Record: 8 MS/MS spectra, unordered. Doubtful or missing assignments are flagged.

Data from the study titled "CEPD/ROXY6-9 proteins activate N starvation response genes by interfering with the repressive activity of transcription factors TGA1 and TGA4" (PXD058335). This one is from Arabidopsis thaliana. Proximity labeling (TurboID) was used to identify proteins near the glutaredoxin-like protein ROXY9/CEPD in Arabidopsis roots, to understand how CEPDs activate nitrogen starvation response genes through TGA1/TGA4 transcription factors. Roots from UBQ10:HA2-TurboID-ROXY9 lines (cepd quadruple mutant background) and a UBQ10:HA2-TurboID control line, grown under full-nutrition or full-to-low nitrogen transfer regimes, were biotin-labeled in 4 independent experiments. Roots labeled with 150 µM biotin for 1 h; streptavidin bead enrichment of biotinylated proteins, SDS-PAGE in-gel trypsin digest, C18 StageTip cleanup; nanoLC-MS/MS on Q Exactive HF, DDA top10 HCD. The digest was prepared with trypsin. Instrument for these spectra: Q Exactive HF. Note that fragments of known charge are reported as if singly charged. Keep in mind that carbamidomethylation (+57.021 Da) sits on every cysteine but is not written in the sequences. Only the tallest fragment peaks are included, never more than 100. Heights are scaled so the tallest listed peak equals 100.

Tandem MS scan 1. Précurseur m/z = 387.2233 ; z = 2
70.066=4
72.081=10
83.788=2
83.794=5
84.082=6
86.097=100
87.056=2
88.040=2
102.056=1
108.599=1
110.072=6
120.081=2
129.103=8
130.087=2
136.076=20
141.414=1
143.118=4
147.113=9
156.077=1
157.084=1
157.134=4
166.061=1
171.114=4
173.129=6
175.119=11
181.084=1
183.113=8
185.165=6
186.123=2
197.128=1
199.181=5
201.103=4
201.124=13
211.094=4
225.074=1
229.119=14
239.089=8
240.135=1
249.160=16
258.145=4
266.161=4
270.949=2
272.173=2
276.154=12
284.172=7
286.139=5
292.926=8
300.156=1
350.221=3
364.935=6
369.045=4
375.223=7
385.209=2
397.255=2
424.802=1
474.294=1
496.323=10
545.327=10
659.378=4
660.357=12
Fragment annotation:
147.11  y1
276.15  y2
375.22  y3
474.29  y4
545.33  y5
660.36  y6
229.12  b2
300.16  b3
129.10  y1-H2O
130.09  y1-NH3
258.15  y2-H2O
201.12  a2
143.12  int. AV-CO
171.11  int. AV
286.14  int. DAV
385.21  int. DAVV
72.08  immonium V
84.08  immonium K-NH3
86.10  immonium L/I
88.04  immonium D
102.06  immonium E
ID: LDAVVEK
Match probability: 0.99
Next best: none found

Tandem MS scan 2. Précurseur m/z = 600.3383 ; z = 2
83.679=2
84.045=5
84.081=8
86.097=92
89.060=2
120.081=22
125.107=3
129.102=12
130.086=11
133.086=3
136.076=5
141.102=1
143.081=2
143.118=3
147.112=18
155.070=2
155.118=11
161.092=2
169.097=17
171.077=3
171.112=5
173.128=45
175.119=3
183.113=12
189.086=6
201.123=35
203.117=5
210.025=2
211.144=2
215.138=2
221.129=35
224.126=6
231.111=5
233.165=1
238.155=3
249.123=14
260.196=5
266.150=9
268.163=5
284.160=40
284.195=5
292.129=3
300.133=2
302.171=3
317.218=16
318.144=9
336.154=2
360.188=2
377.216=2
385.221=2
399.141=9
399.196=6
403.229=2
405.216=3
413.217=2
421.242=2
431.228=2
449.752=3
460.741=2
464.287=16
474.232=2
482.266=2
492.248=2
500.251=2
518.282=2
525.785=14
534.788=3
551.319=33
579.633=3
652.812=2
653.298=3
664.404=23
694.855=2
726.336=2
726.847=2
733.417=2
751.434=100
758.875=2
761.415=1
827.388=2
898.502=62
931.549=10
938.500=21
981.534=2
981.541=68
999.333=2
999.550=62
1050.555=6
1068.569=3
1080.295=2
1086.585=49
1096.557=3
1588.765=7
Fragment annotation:
147.11  y1
260.20  y2
317.22  y3
464.29  y4
551.32  y5
664.40  y6
751.43  y7
898.50  y8
449.75  y8²⁺
999.55  y9
1086.59  y10
201.12  b2
302.17  b3
129.10  y1-H2O
130.09  y1-NH3
733.42  y7-H2O
981.54  y9-H2O
1068.57  y10-H2O
534.79  y10-H2O²⁺
183.11  b2-H2O
284.16  b3-H2O
431.23  b4-H2O
173.13  a2
143.12  int. GI-CO
161.09  int. ST-CO
171.08  int. ST-H2O
171.11  int. GI
189.09  int. ST
221.13  int. TF-CO
231.11  int. TF-H2O
249.12  int. TF
292.13  int. SFG
318.14  int. STF-H2O
336.15  int. STF
405.22  int. LSFG
84.08  immonium K-NH3
86.10  immonium L/I
120.08  immonium F
ID: LSTFSLSFGIK
Match probability: 0.99
Next best: none found

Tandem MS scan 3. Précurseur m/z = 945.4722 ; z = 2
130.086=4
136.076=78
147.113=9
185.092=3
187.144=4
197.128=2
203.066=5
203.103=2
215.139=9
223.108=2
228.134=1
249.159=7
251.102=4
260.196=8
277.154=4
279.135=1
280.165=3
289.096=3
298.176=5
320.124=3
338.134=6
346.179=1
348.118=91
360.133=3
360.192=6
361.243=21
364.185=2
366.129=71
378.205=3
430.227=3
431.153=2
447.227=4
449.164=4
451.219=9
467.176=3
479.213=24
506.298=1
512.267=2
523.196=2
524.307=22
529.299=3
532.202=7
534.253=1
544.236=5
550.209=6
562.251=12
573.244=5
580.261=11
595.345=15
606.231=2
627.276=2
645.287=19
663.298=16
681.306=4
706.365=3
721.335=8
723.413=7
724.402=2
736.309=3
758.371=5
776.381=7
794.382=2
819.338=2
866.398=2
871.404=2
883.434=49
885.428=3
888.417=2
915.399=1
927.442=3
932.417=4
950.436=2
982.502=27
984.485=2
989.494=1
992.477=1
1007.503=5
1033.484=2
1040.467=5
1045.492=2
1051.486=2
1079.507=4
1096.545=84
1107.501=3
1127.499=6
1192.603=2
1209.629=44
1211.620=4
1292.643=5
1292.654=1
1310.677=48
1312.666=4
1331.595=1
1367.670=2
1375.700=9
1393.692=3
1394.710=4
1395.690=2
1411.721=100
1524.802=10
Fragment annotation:
147.11  y1
260.20  y2
361.24  y3
524.31  y4
595.35  y5
883.43  y7
982.50  y8
1096.55  y9
1209.63  y10
1310.68  y11
1411.72  y12
706.37  y12²⁺
1524.80  y13
203.07  b2
366.13  b3
479.21  b4
580.26  b5
681.31  b6
1007.50  b9
130.09  y1-NH3
506.30  y4-H2O
1192.60  y10-NH3
1292.65  y11-H2O
348.12  b3-H2O
562.25  b5-H2O
663.30  b6-H2O
776.38  b7-H2O
989.49  b9-H2O
338.13  a3
451.22  a4
185.09  int. TT-H2O
187.14  int. IT-CO
197.13  int. IT-H2O
203.10  int. TT
215.14  int. IT
223.11  int. SY-CO
228.13  int. LN
249.16  int. YI-CO
251.10  int. SY
277.15  int. YI
289.10  int. CQ
360.13  int. CQA
364.19  int. SYI
430.23  int. TTLN
523.20  int. CQAY
136.08  immonium Y
ID: DSYITTLNVCQAYTLK
Match probability: 0.99
Next best: none found

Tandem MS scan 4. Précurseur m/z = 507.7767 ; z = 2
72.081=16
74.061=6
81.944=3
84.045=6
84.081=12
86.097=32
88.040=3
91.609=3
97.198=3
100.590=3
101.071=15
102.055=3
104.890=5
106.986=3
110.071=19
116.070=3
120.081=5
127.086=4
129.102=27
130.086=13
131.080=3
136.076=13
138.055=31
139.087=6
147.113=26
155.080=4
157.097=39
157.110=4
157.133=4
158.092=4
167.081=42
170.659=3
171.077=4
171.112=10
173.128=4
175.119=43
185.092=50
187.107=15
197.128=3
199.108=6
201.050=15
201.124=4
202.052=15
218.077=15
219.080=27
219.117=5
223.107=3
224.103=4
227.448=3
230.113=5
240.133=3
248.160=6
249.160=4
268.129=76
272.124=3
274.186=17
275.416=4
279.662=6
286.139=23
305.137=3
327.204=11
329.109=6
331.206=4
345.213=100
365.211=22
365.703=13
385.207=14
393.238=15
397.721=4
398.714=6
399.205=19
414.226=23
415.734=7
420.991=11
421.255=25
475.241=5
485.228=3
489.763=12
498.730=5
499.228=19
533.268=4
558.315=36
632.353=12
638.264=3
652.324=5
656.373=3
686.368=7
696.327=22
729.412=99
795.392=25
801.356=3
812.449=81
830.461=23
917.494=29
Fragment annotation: no assignments
ID: no confident match

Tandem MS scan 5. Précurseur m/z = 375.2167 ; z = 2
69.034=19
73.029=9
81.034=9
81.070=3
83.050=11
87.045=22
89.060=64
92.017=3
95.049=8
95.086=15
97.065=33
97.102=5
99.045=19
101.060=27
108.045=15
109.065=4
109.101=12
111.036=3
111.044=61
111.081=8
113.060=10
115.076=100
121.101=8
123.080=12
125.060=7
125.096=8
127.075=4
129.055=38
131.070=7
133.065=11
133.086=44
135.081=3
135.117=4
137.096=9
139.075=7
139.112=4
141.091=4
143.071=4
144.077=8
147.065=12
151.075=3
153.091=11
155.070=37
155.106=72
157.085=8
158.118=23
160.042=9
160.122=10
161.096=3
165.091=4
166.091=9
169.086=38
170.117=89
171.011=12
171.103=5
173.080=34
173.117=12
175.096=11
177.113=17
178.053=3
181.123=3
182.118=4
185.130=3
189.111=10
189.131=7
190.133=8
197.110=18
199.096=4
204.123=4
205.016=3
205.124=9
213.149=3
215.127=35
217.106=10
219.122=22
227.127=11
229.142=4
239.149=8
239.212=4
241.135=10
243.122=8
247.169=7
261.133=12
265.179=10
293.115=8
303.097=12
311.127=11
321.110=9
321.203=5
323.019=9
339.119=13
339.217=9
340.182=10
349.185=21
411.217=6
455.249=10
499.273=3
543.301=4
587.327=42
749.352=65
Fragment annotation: no assignments
ID: unassigned

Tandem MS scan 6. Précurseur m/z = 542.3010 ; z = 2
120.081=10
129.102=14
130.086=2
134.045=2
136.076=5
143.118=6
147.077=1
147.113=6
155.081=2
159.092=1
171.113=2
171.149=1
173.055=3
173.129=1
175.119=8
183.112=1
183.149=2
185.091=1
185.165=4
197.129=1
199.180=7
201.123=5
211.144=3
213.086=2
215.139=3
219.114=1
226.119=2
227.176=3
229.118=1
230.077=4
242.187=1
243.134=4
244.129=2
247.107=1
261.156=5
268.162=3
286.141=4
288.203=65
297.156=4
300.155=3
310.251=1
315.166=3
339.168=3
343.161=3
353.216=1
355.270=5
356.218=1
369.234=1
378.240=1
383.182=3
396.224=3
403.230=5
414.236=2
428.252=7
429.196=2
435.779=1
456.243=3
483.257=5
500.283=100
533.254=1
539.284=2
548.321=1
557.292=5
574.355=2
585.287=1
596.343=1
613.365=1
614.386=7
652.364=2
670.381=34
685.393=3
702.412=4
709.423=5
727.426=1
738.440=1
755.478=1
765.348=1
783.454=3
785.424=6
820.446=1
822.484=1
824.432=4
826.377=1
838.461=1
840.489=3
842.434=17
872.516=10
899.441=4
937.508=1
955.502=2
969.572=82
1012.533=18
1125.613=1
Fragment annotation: no assignments
ID: no peptide assigned

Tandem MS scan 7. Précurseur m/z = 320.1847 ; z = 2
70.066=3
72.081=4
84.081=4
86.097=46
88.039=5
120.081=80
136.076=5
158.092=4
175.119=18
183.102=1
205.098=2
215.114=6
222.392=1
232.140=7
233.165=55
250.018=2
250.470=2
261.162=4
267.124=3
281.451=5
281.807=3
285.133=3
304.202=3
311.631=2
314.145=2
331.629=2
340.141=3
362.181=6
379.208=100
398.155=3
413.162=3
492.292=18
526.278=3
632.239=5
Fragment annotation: no assignments
ID: not identified

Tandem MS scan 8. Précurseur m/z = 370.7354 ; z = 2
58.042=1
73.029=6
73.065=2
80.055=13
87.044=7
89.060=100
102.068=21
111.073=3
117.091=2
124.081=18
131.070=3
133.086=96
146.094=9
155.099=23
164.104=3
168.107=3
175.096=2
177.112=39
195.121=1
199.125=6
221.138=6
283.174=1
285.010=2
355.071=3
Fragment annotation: no assignments
ID: unknown